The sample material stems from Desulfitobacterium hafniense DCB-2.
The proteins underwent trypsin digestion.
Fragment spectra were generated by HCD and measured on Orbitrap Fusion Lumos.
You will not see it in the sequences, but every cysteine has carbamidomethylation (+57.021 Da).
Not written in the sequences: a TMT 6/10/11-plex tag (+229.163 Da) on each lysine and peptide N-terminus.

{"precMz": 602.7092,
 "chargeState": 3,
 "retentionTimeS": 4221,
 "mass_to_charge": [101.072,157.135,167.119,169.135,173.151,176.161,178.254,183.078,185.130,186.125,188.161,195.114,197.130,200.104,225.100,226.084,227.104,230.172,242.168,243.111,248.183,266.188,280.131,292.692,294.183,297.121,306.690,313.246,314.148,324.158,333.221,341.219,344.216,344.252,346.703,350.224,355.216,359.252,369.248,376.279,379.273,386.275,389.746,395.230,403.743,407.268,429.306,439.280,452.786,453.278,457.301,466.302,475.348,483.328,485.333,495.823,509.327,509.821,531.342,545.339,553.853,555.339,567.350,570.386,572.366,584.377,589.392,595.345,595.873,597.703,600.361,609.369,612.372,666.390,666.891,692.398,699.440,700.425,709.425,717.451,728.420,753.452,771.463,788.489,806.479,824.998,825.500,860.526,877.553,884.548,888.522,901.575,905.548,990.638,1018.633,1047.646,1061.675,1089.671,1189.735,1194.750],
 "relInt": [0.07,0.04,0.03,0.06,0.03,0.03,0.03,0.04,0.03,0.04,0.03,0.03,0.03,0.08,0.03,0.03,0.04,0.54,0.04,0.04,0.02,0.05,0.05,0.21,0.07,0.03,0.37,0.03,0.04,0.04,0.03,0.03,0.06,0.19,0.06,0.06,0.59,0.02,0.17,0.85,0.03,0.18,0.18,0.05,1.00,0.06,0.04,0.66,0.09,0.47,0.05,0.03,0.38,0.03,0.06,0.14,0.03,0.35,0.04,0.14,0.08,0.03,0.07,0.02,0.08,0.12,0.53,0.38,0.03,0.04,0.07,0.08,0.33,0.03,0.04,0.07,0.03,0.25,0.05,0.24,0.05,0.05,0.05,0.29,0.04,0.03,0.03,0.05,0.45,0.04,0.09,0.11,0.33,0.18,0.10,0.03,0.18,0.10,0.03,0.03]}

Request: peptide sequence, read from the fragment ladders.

The precursor's neutral mass is 1805.106 Da, given m/z 602.7092 and charge 3+.

y series | from C-terminus | start H2O + H+ (19.018):
y1 376.279: +357.261 = K(+229.16)
y2 475.348: +99.069 = V
y3 589.392: +114.044 = N
y4 717.451: +128.059 = Q
y5 788.489: +71.038 = A
y6 901.575: +113.086 = L/I
y 1194.750: +293.175 = possibly H + R
Beyond the last y ion, up to the whole peptide (MH+): 611.36 = a stretch that the mass alone does not identify

b ladder, read from the N-terminal end, beginning with a proton (1.007):
b1 386.275: +385.268 = R with the terminal +229.16
b2 483.328: +97.053 = P
b3 612.372: +129.044 = E
b4 709.425: +97.053 = P
b5 806.479: +97.054 = P
b6 905.548: +99.069 = V
b7 1018.633: +113.085 = L/I
b8 1089.671: +71.038 = A

The match is RPEPPVLAQNVK (calculated mass 1805.093 Da). Note that the steps do not separate L from I.

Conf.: 99%
Fragment matches:
imm(Q): 101.072
internal-LA-CO: 157.135
internal-PP-CO: 167.119
internal-PV-CO: 169.135
internal-LA: 185.130
internal-PP: 195.114
internal-PV: 197.130
internal-AQ: 200.104
internal-PE: 227.104
tag ion: 230.172
b2++: 242.168
internal-QN: 243.111
internal-PPV: 294.183
b3++: 306.690
internal-AQN: 314.148
internal-PEP: 324.158
b4-NH3++: 346.703
b4++: 355.216
y1-NH3: 359.252
y1: 376.279
b1: 386.275
b5-NH3++: 395.230
b5++: 403.743
internal-PPVL: 407.268
b6++: 453.278
b2-NH3: 466.302
y2: 475.348
b2: 483.328
b7++: 509.821
b8++: 545.339
y3-NH3: 572.366
a3: 584.377
y3: 589.392
b3-NH3: 595.345
b9-H2O++: 600.361
b9++: 609.369
b3: 612.372
b10++: 666.390
b10++ isotope: 666.891
b4-NH3: 692.398
y4-H2O: 699.440
y4-NH3: 700.425
b4: 709.425
y4: 717.451
y5-NH3: 771.463
y5: 788.489
b5: 806.479
a6: 877.553
y6-NH3: 884.548
b6-NH3: 888.522
y6: 901.575
b6: 905.548
a7: 990.638
b7: 1018.633
a8: 1061.675
b8: 1089.671
y9: 1194.750